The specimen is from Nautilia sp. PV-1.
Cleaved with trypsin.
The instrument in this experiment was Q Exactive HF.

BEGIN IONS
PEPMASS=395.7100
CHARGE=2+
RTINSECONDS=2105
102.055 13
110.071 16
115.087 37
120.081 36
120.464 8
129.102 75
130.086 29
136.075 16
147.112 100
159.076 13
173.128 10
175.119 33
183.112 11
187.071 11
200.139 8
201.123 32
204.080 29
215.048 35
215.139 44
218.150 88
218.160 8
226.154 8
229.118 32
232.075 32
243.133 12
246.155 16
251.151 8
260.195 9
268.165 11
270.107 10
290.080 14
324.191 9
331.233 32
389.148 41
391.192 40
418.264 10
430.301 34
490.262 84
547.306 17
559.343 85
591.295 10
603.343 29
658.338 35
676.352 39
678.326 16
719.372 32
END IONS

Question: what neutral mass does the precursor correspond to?
By the relation M = (m/z − 1.00728) × 2, M is 789.405 Da.

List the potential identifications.
1. AC(+57.02)EVLAK	99%

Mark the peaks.
147.11: y1 +K
218.15: y2 +A
331.23: y3 +L
430.30: y4 +V
559.34: y5 +E
719.37: y6 +C(+57.02)
232.08: b2 +AC(+57.02)
129.10: y1-H2O
130.09: y1-NH3
200.14: y2-H2O
201.12: y2-NH3
204.08: a2
389.15: internal-C(+57.02)EV
102.06: immonium E

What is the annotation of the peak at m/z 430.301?
The signal at m/z 430.301 is annotated y4: the last 4 residues (VLAK), charge 1+.

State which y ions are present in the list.
y1, y2, y3, y4, y5 and y6.